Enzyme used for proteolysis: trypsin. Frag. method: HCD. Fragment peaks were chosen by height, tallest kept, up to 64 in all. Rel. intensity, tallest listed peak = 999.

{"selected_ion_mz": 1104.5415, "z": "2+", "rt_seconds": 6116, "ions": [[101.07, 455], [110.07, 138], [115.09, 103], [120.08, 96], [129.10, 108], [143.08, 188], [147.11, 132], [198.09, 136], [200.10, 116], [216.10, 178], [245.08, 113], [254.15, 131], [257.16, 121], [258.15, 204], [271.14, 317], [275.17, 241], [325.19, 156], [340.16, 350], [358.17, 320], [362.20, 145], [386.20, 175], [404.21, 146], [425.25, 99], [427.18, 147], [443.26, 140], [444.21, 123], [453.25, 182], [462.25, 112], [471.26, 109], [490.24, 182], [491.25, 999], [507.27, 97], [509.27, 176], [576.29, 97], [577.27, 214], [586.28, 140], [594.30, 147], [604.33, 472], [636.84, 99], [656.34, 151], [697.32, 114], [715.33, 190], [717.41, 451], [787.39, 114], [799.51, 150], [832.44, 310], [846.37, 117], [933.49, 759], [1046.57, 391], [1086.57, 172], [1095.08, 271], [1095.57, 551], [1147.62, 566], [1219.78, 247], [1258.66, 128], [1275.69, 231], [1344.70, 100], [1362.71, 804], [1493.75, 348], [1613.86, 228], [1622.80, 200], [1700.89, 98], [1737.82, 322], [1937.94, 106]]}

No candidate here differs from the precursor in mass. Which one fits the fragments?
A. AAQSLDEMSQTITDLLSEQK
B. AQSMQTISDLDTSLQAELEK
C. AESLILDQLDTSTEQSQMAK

Answer: A
The b and y ions that match come to 23 for A, 2 for B and 1 for C.

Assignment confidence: 0.99
Ion assignments:
101.07 → immonium Q
115.09 → a(2)
129.10 → y(1)-H2O
143.08 → b(2)
147.11 → y(1)
198.09 → internal QS-H2O
200.10 → internal AQ
216.10 → internal QS
245.08 → internal DE
257.16 → y(2)-H2O
258.15 → y(2)-NH3
271.14 → b(3)
275.17 → y(2)
340.16 → b(4)-H2O
358.17 → b(4)
386.20 → y(3)-H2O
404.21 → y(3)
443.26 → a(5)
444.21 → internal QSLD
453.25 → b(5)-H2O
471.26 → b(5)
491.25 → y(4)
586.28 → b(6)
604.33 → y(5)
697.32 → b(7)-H2O
715.33 → b(7)
717.41 → y(6)
832.44 → y(7)
846.37 → b(8)
933.49 → y(8)
1046.57 → y(9)
1147.62 → y(10)
1258.66 → y(11)-NH3
1275.69 → y(11)
1344.70 → y(12)-H2O
1362.71 → y(12)
1493.75 → y(13)
1622.80 → y(14)
1737.82 → y(15)
1937.94 → y(17)
Another precursor seems to contribute: QLGAHSPSTLLTTLMFFNTK [z=2] - y(3) 362.20, b(5) 507.27, y(4) 509.27, b(6) 594.30, y(5) 656.34, y(14) 1613.86, y(15) 1700.89